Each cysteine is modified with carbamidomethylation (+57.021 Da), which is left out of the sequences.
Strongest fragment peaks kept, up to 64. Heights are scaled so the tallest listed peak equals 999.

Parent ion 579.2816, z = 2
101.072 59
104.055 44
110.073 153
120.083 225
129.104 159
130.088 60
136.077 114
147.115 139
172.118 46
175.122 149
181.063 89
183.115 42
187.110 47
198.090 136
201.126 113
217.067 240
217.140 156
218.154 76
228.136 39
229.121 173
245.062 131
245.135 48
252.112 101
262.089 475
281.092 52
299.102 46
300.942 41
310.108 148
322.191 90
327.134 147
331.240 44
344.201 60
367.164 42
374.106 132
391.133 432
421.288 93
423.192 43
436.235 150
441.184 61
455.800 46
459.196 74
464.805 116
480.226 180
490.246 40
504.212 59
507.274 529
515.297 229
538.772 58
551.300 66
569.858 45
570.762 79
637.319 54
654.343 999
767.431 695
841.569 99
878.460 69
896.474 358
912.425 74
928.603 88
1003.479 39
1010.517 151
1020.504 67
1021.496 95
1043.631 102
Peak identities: y1 +R 175.122, y2 +F 322.191, y3 +N 436.235, y4 +A 507.274, y5 +F 654.343, y6 +L 767.431, y7 +E 896.474, y8 +N 1010.517, b2 +M(+15.99)N 262.089, b3 +E 391.133, y4-NH3 490.246, y5-NH3 637.319, y7-H2O 878.460, b2-CH4SO 198.090, b2-NH3 245.062, b3-CH4SO 327.134, b3-NH3 374.106, int. FANF 480.226, imm. M 104.055, imm. F 120.083
Call: M(+15.99)NELFANFR (confidence 0.99)
Modifications: oxidation on M1 | Monoisotopic mass: 1156.5335 Da | Precursor error: +13.0 ppm | Explained intensity: 58% | Bonds covered: 8 of 8 | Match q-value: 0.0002 | Stretches of unproven order: none

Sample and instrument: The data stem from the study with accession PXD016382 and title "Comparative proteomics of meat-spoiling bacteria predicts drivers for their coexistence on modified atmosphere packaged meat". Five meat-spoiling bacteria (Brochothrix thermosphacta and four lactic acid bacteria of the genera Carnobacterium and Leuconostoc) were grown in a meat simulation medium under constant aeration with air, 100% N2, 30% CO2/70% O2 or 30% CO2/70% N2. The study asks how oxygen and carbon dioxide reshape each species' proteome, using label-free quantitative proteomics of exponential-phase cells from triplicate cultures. Protein digestion was performed with trypsin. Fragmentation by HCD; spectra measured on Q Exactive HF-X.